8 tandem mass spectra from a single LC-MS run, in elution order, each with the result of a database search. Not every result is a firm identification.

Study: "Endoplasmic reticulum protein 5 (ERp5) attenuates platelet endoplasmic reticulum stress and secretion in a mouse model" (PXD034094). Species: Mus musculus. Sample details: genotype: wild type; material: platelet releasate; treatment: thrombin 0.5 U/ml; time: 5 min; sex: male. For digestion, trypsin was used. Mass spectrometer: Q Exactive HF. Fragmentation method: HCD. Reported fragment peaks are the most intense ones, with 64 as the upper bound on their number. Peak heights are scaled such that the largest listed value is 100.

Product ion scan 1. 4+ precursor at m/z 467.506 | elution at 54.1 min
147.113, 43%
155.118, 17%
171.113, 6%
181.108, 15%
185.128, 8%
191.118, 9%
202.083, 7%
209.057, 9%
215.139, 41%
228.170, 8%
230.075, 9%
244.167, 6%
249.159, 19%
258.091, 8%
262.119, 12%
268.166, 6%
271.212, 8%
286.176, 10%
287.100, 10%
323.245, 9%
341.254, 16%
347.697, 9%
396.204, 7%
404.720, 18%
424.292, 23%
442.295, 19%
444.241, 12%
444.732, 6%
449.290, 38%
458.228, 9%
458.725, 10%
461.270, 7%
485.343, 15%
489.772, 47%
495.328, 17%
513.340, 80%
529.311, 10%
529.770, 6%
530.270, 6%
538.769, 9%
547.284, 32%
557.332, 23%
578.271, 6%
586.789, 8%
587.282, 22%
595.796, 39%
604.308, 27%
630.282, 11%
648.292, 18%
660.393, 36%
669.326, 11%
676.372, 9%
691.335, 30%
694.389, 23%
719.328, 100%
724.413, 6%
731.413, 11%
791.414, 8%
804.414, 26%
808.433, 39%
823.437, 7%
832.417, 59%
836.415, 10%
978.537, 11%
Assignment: KVITAFNDGLNHLD[Dehydrated]SLK - weak / KVITAFNDGLNHLDS[Dehydrated]LK - weak
Measured neutral mass: 1865.995 Da
Assignments (first sequence):
- y1 +K, 147.113
- y4 +D[Dehydrated]SL, 444.241
- y5 +L, 557.332
- y6 +H, 694.389
- y6^2+, 347.697
- y7 +N, 808.433
- y7^2+, 404.720
- y9 +GL, 978.537
- y9^2+, 489.772
- y10^2+ +D, 547.284
- y11^2+ +N, 604.308
- b2 +KV, 228.170
- b3 +I, 341.254
- b5 +TA, 513.340
- b15^2+, 804.414
- y6-H2O, 676.372
- y7-NH3, 791.414
- y7-NH3^2+, 396.204
- y10-NH3^2+, 538.769
- y11-NH3^2+, 595.796
- y12-NH3^2+, 669.326
- b3-H2O, 323.245
- b4-H2O, 424.292
- b5-H2O, 495.328
- a5, 485.343
- internal GL, 171.113
- internal IT, 215.139
- internal FN, 262.119
- internal ITA-H2O, 268.166
- internal ITA, 286.176
- internal NDG, 287.100

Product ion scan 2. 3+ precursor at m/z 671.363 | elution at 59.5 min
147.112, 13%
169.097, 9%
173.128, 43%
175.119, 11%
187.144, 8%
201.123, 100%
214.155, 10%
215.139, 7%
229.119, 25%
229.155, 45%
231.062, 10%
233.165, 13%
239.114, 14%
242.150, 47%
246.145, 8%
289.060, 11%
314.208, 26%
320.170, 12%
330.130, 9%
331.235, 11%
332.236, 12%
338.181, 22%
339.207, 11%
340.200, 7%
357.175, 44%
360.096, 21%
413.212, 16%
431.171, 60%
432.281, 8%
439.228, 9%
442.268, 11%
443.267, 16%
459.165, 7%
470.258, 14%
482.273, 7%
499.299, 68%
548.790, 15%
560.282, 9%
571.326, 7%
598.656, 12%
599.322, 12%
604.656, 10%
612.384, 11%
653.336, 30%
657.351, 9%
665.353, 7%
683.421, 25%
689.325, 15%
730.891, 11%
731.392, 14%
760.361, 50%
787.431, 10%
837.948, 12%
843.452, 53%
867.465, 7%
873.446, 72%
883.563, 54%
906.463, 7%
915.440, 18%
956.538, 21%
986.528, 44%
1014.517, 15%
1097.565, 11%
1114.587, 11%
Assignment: SLHTLFGDK[Carbamidomethyl]LC[Carbamidomethyl]AIPNLR - strong
Modifications: carbamidomethylation on K9 and carbamidomethylation on C11
Intensity explained: 36%
Protein's organism: Mus musculus
Measured neutral mass: 2011.067 Da
Order not fixed by the main ion series: S1-L2, G7-D8, P14-L16
Assignments:
- y1 +R, 175.119
- y4 +PNL, 499.299
- y5 +I, 612.384
- y6 +A, 683.421
- y7 +C[Carbamidomethyl], 843.452
- y8 +L, 956.538
- y9^2+ +K[Carbamidomethyl], 571.326
- y11^2+ +GD, 657.351
- y12^2+ +F, 730.891
- y13^2+ +L, 787.431
- y14^2+ +T, 837.948
- y15^3+ +H, 604.656
- b2 +SL, 201.123
- b3 +H, 338.181
- b4 +T, 439.228
- y4-NH3, 482.273
- y8-NH3^2+, 470.258
- b3-H2O, 320.170
- a2, 173.128
- p-H2O^3+, 665.353
- y12^2+ 13C, 731.392

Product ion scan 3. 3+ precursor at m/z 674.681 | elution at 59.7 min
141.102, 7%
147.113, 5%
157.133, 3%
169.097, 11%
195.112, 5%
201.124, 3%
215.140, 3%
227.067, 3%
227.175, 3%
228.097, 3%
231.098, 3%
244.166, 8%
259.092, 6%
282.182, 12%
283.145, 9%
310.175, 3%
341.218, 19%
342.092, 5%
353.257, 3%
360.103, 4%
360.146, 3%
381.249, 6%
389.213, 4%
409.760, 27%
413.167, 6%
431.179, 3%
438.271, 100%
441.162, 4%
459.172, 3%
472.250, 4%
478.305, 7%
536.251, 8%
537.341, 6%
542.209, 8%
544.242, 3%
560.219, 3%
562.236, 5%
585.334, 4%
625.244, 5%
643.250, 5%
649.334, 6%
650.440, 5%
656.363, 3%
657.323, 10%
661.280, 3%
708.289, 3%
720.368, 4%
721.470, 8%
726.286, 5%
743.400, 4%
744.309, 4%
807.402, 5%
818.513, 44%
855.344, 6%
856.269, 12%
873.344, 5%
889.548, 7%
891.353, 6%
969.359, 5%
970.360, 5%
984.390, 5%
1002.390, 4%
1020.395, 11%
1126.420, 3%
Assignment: EDDVTTTEELAPALVPPPK - very strong
Modifications: none
Intensity explained: 67%
Measured neutral mass: 2021.021 Da
Cleavage: one end was not made by the enzyme
Order not fixed by the main ion series: E1-D3, T6-E8, P12-L14
Assignments:
- y1 +K, 147.113
- y2 +P, 244.166
- y3 +P, 341.218
- y4 +P, 438.271
- y5 +V, 537.341
- y8 +PAL, 818.513
- y8^2+, 409.760
- y9 +A, 889.548
- b3 +EDD, 360.103
- b4 +V, 459.172
- b5 +T, 560.219
- b8 +TTE, 891.353
- b9 +E, 1020.395
- b2-H2O, 227.067
- b3-H2O, 342.092
- b4-H2O, 441.162
- b5-H2O, 542.209
- b7-H2O, 744.309
- b8-H2O, 873.344
- b9-H2O, 1002.390
- a4, 431.179
- internal AP-CO, 141.102
- internal AP, 169.097
- internal PP, 195.112
- internal VT, 201.124
- internal TE, 231.098
- internal EE, 259.092
- internal LAP, 282.182
- internal PALV, 381.249
- internal PALVP, 478.305

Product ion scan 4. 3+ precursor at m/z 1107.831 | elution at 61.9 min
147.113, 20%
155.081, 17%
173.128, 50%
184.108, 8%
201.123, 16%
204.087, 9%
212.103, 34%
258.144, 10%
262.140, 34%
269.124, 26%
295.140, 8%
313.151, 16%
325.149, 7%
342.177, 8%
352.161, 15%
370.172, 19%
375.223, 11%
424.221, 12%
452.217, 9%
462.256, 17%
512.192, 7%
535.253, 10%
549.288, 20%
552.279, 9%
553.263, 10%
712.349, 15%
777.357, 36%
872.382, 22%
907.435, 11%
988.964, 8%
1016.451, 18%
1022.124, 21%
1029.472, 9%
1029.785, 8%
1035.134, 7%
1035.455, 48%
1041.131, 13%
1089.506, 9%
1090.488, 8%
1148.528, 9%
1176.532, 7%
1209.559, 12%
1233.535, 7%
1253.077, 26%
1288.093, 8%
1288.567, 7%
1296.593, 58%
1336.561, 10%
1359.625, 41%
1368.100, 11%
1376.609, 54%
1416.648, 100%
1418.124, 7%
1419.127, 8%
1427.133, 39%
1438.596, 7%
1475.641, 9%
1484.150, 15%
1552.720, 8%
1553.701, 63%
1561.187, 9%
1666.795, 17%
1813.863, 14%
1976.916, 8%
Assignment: SLGPNTC[Carbamidomethyl]SSN[Ammonia-loss]GSSLYFIHGPNLYC[Carbamidomethyl]YSSIDK - moderate
Measured neutral mass: 3320.471 Da
Assignments:
- y1 +K, 147.113
- y2 +D, 262.140
- y3 +I, 375.223
- y4 +S, 462.256
- y5 +S, 549.288
- y6 +Y, 712.349
- y7 +C[Carbamidomethyl], 872.382
- y8 +Y, 1035.455
- y9 +L, 1148.528
- y11 +PN, 1359.625
- y12 +G, 1416.648
- y13 +H, 1553.701
- y13^2+, 777.357
- y14 +I, 1666.795
- y15 +F, 1813.863
- y15^2+, 907.435
- y16 +Y, 1976.916
- y16^2+, 988.964
- y21^2+, 1209.559
- y22^2+ +S, 1253.077
- y23^2+ +S, 1296.593
- y24^2+ +C[Carbamidomethyl], 1376.609
- y25^2+ +T, 1427.133
- y26^2+ +N, 1484.150
- y27^3+ +P, 1022.124
- y28^2+ +G, 1561.187
- y28^3+, 1041.131
- b2 +SL, 201.123
- b3 +G, 258.144
- y24-NH3^2+, 1368.100
- y25-H2O^2+, 1418.124
- y26-NH3^2+, 1475.641
- b5-NH3, 452.217
- b6-H2O, 552.279
- b6-NH3, 553.263
- a2, 173.128
- internal GP, 155.081
- internal PN-CO, 184.108
- internal PN, 212.103
- internal GPN, 269.124
- internal PNT-H2O, 295.140
- internal PNT, 313.151
- internal GPNT, 370.172
- internal LYF, 424.221

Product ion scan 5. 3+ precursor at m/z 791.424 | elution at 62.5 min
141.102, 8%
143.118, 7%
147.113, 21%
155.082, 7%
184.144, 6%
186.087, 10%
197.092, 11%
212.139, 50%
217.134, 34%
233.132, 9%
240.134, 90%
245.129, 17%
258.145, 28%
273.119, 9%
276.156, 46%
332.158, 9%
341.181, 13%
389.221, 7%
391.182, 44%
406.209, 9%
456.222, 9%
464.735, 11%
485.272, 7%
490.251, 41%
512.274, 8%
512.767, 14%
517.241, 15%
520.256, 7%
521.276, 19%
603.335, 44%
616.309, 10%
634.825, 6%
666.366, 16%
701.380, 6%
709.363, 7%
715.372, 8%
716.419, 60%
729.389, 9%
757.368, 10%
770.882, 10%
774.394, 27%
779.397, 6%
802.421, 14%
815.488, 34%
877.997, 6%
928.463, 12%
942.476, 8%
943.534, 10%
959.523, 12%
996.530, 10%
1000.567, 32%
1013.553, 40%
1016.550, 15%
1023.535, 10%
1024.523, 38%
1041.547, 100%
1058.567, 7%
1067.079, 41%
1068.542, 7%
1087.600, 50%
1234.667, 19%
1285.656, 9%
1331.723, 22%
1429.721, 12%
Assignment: [Delta:H(2)C(2)]-VNTNYRPGLPFSGQVLLVDEK - moderate
Measured neutral mass: 2371.250 Da
Assignments:
- y1 +K, 147.113
- y2 +E, 276.156
- y3 +D, 391.182
- y4 +V, 490.251
- y5 +L, 603.335
- y6 +L, 716.419
- y7 +V, 815.488
- y9 +GQ, 1000.567
- y10 +S, 1087.600
- y11 +F, 1234.667
- y12 +P, 1331.723
- y12^2+, 666.366
- y16^2+, 877.997
- y17^2+ +Y, 959.523
- y18^2+ +N, 1016.550
- y19^2+ +T, 1067.079
- b2 +[Delta:H(2)C(2)]-VN, 240.134
- b3 +T, 341.181
- b6 +NYR, 774.394
- b8 +PG, 928.463
- b8^2+, 464.735
- b9 +L, 1041.547
- b9^2+, 521.276
- b13, 1429.721
- b14^2+ +Q, 779.397
- y2-H2O, 258.145
- y19-NH3^2+, 1058.567
- b6-NH3, 757.368
- b8-NH3^2+, 456.222
- b9-H2O, 1023.535
- b9-NH3, 1024.523
- b9-H2O^2+, 512.274
- b9-NH3^2+, 512.767
- b11-NH3^2+, 634.825
- b14-NH3^2+, 770.882
- a2, 212.139
- a9, 1013.553
- internal PG, 155.082
- internal GQ, 186.087
- internal PF-CO, 217.134
- internal PF, 245.129
- internal SGQ, 273.119
- internal PFS, 332.158
- internal PFSGQ, 517.241
- internal PFSGQV, 616.309

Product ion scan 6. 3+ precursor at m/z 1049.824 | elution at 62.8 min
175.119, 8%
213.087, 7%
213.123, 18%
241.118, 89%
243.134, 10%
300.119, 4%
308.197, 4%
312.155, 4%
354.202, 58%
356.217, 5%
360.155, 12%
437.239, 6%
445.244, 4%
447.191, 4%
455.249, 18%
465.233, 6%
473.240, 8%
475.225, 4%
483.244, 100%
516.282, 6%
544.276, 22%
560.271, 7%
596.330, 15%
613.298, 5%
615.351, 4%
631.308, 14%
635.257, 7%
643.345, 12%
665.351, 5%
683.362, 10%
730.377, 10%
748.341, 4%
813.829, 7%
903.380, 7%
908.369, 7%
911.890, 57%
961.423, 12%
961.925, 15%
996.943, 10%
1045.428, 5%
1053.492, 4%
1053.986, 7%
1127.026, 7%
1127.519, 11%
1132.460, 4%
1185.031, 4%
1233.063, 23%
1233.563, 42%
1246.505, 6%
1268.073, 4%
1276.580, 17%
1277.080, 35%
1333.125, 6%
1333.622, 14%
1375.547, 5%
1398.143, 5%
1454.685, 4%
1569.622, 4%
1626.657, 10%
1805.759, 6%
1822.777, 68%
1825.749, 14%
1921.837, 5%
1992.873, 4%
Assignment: [Delta:H(2)C(2)]-VDLEISPDFLAVPVGGHENSHC[Carbamidomethyl]IC[Carbamidomethyl]GNER - strong
Modifications: an acetaldehyde adduct on the N-terminus, carbamidomethylation on C22 and carbamidomethylation on C24
Intensity explained: 90%
Protein's organism: Mus musculus
Measured neutral mass: 3146.450 Da
Order not fixed by the main ion series: V1-D2, P7-D8, P13-V14, G16-H17, G25-E27
Assignments:
- y1 +R, 175.119
- y4 +GNE, 475.225
- y5 +C[Carbamidomethyl], 635.257
- y6 +I, 748.341
- y7 +C[Carbamidomethyl], 908.369
- y8 +H, 1045.428
- y9 +S, 1132.460
- y10 +N, 1246.505
- y11 +E, 1375.547
- y13 +GH, 1569.622
- y14 +G, 1626.657
- y14^2+, 813.829
- y16 +PV, 1822.777
- y16^2+, 911.890
- y17 +V, 1921.837
- y17^2+, 961.423
- y18 +A, 1992.873
- y18^2+, 996.943
- y19^2+ +L, 1053.492
- y20^2+ +F, 1127.026
- y22^2+ +PD, 1233.063
- y23^2+ +S, 1276.580
- y24^2+ +I, 1333.125
- b2 +[Delta:H(2)C(2)]-VD, 241.118
- b3 +L, 354.202
- b4 +E, 483.244
- b5 +I, 596.330
- b6 +S, 683.362
- y16-NH3, 1805.759
- y16-NH3^2+, 903.380
- y23-NH3^2+, 1268.073
- b4-H2O, 465.233
- b6-H2O, 665.351
- a2, 213.123
- a4, 455.249
- internal PD, 213.087
- internal LE, 243.134
- internal SPD, 300.119
- internal LEI, 356.217
- internal PDF, 360.155
- internal SPDF, 447.191
- internal PDFL, 473.240
- internal PDFLA, 544.276
- internal PDFLAV, 643.345
- y17^2+ 13C, 961.925
- y19^2+ 13C, 1053.986
- y20^2+ 13C, 1127.519
- y22^2+ 13C, 1233.563
- y23^2+ 13C, 1277.080
- y24^2+ 13C, 1333.622

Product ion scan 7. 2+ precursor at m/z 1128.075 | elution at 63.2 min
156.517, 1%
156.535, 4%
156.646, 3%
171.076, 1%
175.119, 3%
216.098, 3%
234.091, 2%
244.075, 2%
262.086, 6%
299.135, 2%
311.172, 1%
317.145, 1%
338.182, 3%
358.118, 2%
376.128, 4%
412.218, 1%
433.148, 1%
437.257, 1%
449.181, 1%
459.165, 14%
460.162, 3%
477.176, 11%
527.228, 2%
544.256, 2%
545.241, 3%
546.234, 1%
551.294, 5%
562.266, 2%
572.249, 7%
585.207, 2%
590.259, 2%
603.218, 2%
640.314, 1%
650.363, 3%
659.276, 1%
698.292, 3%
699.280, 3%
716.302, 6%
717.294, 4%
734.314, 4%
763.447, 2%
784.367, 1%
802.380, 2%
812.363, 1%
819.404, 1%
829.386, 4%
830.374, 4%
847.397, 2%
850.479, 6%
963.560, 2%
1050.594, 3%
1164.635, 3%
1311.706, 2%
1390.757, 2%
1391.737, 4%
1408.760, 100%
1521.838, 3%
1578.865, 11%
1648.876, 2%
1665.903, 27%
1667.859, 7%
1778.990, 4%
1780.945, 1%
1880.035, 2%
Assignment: C[Carbamidomethyl]TNTISGIPFNSISLVNVYR - very strong
Modifications: carbamidomethylation on C1
Intensity explained: 84%
Protein's organism: Mus musculus
Measured neutral mass: 2254.135 Da
Order not fixed by the main ion series: C1-T2, N17-V18
Assignments:
- y1 +R, 175.119
- y2 +Y, 338.182
- y4 +NV, 551.294
- y5 +V, 650.363
- y6 +L, 763.447
- y7 +S, 850.479
- y8 +I, 963.560
- y9 +S, 1050.594
- y10 +N, 1164.635
- y11 +F, 1311.706
- y12 +P, 1408.760
- y13 +I, 1521.838
- y14 +G, 1578.865
- y15 +S, 1665.903
- y16 +I, 1778.990
- y17 +T, 1880.035
- b2 +C[Carbamidomethyl]T, 262.086
- b3 +N, 376.128
- b4 +T, 477.176
- b5 +I, 590.259
- b7 +SG, 734.314
- b8 +I, 847.397
- y12-H2O, 1390.757
- y12-NH3, 1391.737
- y15-NH3, 1648.876
- b2-H2O, 244.075
- b3-H2O, 358.118
- b4-H2O, 459.165
- b5-H2O, 572.249
- b6-H2O, 659.276
- b7-H2O, 716.302
- b7-NH3, 717.294
- b8-H2O, 829.386
- b8-NH3, 830.374
- a2, 234.091
- a4, 449.181
- a5, 562.266
- a8, 819.404
- internal TN, 216.098
- internal TNT-H2O, 299.135
- internal TNT, 317.145

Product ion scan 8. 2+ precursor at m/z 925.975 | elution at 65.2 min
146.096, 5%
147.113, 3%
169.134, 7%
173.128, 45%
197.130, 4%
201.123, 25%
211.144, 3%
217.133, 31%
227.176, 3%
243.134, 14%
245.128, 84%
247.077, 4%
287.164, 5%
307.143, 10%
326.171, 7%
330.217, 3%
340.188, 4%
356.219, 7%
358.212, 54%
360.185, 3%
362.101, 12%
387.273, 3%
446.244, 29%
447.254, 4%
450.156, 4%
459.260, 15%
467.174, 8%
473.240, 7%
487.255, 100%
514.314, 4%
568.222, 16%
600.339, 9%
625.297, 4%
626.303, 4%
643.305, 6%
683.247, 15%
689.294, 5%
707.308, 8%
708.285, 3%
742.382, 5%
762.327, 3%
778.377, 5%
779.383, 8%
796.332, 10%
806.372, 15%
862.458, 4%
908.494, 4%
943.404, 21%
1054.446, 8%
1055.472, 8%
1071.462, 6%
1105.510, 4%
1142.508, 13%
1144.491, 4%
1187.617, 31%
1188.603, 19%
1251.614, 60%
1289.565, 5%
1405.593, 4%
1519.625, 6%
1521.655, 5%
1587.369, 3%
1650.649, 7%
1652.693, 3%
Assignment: [Delta:H(2)C(2)]-FALEIPVEFSM[Oxidation]VPMAK - strong
Modifications: an acetaldehyde adduct on the N-terminus and oxidation on M11
Intensity explained: 62%
Protein's organism: Mus musculus
Measured neutral mass: 1849.935 Da
Order not fixed by the main ion series: F1-A2, P6-F9, S10-V12, P13-A15
Assignments:
- y1 +K, 147.113
- y4 +PMA, 446.244
- y7 +SM[Oxidation]V, 779.383
- y11, 1251.614
- y11^2+, 626.303
- b2 +[Delta:H(2)C(2)]-FA, 245.128
- b3 +L, 358.212
- b4 +E, 487.255
- b5 +I, 600.339
- y2-NH3, 201.123
- y11-CH4SO, 1187.617
- a1, 146.096
- a2, 217.133
- a3, 330.217
- a4, 459.260
- internal PV-CO, 169.134
- internal PV, 197.130
- internal IP, 211.144
- internal LE, 243.134
- internal PVE, 326.171
- internal EIP, 340.188
- internal LEI, 356.219
- internal PVEF, 473.240
- internal PVEFSM[Oxidation], 707.308